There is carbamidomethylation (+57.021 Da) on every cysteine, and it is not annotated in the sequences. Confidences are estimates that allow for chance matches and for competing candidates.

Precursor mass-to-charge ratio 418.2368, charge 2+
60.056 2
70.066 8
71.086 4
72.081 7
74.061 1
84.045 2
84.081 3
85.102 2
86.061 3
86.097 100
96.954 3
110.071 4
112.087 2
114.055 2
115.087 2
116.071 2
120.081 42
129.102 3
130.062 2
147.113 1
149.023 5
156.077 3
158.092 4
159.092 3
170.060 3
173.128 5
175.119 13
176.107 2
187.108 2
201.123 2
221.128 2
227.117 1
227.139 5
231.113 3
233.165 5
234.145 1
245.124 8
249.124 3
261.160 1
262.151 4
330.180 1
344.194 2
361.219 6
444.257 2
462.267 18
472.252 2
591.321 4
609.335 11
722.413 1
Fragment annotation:
m/z 175.12: y1
m/z 262.15: y2
m/z 361.22: y3
m/z 462.27: y4
m/z 609.34: y5
m/z 722.41: y6
m/z 114.06: b1
m/z 227.14: b2
m/z 158.09: y1-NH3
m/z 245.12: y2-NH3
m/z 344.19: y3-NH3
m/z 444.26: y4-H2O
m/z 591.32: y5-H2O
m/z 86.06: a1
m/z 173.13: int(TV-CO)
m/z 187.11: int(VS)
m/z 201.12: int(TV)
m/z 221.13: int(FT-CO)
m/z 231.11: int(FT-H2O)
m/z 233.17: int(LF-CO)
m/z 249.12: int(FT)
m/z 261.16: int(LF)
m/z 72.08: imm. V
m/z 74.06: imm. T
m/z 86.10: imm. L/I
m/z 112.09: imm. R-NH3
m/z 120.08: imm. F
Candidate: [Acetyl]-ALFTVSR
Conf.: confident, 99%
Mods: acetylation on the N-terminus
Calculated monoisotopic mass: 834.4600 Da
Precursor mass error: -1.1 ppm
Cleavages seen: 6 of 6
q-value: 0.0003
Order taken from the database: none

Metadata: Enzyme: trypsin. Precursors were fragmented using HCD.